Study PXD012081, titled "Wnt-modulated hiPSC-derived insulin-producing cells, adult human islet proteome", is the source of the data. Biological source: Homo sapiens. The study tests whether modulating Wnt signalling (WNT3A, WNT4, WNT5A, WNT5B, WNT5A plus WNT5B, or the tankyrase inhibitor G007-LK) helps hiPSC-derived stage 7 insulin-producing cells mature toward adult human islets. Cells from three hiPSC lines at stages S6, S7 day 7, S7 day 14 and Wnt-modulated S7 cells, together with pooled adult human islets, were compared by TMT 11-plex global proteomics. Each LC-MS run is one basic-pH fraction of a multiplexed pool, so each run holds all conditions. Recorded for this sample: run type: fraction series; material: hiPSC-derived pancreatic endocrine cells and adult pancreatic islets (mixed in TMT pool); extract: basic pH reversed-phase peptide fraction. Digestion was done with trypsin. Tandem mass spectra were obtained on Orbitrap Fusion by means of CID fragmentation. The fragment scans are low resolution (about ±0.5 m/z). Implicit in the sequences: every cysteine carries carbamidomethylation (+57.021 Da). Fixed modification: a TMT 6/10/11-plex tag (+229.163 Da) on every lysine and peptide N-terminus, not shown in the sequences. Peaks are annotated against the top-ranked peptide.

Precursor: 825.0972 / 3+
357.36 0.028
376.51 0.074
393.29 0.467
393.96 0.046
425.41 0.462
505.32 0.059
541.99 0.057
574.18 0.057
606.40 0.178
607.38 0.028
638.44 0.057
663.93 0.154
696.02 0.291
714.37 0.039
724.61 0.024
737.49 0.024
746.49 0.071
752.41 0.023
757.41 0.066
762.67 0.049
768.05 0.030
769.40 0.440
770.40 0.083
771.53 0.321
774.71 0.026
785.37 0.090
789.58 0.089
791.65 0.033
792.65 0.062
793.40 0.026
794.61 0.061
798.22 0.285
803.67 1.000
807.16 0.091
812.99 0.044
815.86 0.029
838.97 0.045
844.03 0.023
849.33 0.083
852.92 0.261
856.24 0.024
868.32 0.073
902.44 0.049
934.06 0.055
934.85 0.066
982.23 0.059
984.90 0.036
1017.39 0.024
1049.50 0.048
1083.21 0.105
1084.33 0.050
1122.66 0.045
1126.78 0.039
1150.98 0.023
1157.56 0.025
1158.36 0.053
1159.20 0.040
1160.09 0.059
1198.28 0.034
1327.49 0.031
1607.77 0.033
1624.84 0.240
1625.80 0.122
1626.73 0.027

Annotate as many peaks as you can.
{"505.32": "y2", "606.40": "y3", "769.40": "y4", "868.32": "y5", "1327.49": "y9", "1624.84": "y12", "812.99": "y12^2", "849.33": "b3", "425.41": "b3^2", "1017.39": "b5", "638.44": "b7^2", "696.02": "b8^2", "746.49": "b9^2", "803.67": "b10^2", "852.92": "b11^2", "984.90": "b13^2", "1049.50": "b14^2", "752.41": "y4-17", "1607.77": "y12-17", "607.38": "y3 isotope", "770.40": "y4 isotope", "1625.80": "y12 isotope"}

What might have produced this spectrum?
1. KM(+15.99)DPAEEDTNVYTEK (99%)

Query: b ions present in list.
b3, b5, b7, b8, b9, b10, b11, b13 and b14.

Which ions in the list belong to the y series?
y2, y3, y4, y5, y9 and y12.

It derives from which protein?
Syndecan-2 (SDC2, P34741), residues 120 to 134.

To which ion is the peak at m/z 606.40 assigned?
m/z 606.40 = y3; the last 3 residues (TEK), charge 1+.